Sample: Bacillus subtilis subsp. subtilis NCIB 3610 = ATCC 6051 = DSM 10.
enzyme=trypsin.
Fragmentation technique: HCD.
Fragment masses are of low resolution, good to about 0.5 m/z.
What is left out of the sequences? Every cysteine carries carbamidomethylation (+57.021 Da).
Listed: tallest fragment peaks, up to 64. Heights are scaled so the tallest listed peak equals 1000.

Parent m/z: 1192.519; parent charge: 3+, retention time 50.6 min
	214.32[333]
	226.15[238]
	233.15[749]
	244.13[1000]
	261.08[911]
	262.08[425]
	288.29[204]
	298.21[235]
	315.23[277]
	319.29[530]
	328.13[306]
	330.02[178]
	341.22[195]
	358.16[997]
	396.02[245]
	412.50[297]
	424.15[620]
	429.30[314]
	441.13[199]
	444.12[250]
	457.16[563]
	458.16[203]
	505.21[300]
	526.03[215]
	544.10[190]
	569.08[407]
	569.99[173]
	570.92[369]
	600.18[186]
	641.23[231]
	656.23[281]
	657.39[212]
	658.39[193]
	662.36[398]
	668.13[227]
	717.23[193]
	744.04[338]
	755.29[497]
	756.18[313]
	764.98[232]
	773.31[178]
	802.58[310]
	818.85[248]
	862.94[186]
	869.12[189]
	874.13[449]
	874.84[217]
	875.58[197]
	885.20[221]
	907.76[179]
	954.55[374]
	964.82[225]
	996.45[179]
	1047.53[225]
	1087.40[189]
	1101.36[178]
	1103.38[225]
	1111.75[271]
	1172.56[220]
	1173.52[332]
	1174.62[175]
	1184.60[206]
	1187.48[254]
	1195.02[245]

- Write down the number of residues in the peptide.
  It contains 30 residues.

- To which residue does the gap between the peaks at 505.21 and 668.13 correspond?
  Peak-to-peak difference 162.92; matches tyrosine (Y), residue mass 163.06.

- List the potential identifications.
  NENVSNPMQHYDLSEAPYYPDDLQSYWKGD
How sure: very high, 99%

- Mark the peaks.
  319.29 is y3; 505.21 is y4; 668.13 is y5; 996.45 is y8; 662.36 is y11^2+; 744.04 is y12^2+; 874.13 is y14^2+; 1111.75 is y28^3+; 244.13 is b2; 358.16 is b3; 457.16 is b4; 544.10 is b5; 226.15 is b2-H2O; 641.23 is b6-NH3; 755.29 is y6 or b7; 458.16 is b4 isotope

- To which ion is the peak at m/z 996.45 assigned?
  Peak at m/z 996.45, assigned y8: the last 8 residues (LQSYWKGD), charge 1+.